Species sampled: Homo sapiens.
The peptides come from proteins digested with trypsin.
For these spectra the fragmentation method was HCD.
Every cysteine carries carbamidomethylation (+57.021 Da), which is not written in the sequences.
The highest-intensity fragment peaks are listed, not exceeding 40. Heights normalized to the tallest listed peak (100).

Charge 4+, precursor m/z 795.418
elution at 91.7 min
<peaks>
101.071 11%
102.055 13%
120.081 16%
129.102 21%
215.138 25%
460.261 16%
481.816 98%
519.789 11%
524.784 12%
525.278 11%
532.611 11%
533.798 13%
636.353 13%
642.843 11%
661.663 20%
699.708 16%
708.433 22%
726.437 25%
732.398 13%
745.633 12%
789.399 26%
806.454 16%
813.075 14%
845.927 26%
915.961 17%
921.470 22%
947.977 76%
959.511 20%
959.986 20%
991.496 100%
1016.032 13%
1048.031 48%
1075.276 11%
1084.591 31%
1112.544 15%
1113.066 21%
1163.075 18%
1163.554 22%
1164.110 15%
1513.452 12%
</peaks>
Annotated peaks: y18 2+ (991.496) | y17 2+ (947.977) | y19 2+ (1048.031) | b9 (1084.591) | y15 2+ (845.927) | y14 2+ (789.399) | a2 (215.138) | b6 (726.437) | y8 (921.470) | b6-H2O (708.433) | y1-H2O (129.102) | y21 2+ (1163.075) | imm. F (120.081) | y7 (806.454) | y20 2+ (1112.544) | a1 (102.055) | b9-H2O 2+ (533.798) | y19-CH4SO 2+ (1016.032) | imm. Q (101.071) | b11 2+ (642.843)
Top candidate: ELKELLQTELSGFLDAQKDVDAVDKVM[+15.9949]K, probability 0.90
Modified residues: oxidation on M27; Molecular formula: C139H232N34O48S; Monoisotopic mass: 3177.6479 Da; Share of listed intensity explained: 59%; Backbone bonds with an ion: 10 of 27; Order taken from the database: E1-L6, G12-F13, D15-V20, A22-K28